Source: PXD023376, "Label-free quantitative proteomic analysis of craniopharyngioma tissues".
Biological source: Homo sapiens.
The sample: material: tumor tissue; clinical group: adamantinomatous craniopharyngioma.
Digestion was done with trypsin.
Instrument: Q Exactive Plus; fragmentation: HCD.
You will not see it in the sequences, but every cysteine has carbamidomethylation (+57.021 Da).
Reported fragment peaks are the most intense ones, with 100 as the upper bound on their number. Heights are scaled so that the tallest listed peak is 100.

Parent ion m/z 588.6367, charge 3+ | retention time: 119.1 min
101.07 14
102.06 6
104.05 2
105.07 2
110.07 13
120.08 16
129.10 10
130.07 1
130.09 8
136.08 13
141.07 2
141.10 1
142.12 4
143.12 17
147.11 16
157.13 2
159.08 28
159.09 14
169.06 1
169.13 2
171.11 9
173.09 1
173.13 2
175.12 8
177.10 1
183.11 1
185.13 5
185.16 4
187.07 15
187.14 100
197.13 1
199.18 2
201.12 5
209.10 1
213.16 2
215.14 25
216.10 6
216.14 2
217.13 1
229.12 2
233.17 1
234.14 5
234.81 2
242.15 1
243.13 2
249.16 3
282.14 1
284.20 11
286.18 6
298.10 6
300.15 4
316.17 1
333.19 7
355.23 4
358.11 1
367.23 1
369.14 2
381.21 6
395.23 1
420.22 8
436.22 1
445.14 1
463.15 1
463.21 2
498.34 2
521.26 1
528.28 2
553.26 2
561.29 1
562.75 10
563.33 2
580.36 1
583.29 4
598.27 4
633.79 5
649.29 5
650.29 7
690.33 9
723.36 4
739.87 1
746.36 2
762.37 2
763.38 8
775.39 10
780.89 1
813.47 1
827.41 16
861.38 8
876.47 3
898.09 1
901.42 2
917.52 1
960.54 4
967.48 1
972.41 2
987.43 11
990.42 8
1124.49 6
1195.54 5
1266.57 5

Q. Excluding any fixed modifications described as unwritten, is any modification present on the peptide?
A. No, none to report.

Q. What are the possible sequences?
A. TLAVLAAHCPFYSWK [very high]

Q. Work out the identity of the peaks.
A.
110.07 immonium H
120.08 immonium F
129.10 y1-H2O
130.09 y1-NH3
136.08 immonium Y
143.12 int AV-CO
147.11 y1
157.13 int LA-CO
159.09 immonium W
171.11 int AV
185.13 int LA
185.16 int VL-CO
187.14 a2
197.13 b2-H2O
209.10 int AH
213.16 int VL
215.14 b2
284.20 int LAV
286.18 b3
298.10 int HC
316.17 y2-NH3
333.19 y2
355.23 int AVLA
367.23 b4-H2O
369.14 int AHC
420.22 y3
498.34 b5
562.75 y8++
583.29 y4
598.27 y9++
633.79 y10++
690.33 y11++
739.87 y12++
775.39 y13++
827.41 y6
987.43 y7
1124.49 y8
1195.54 y9
1266.57 y10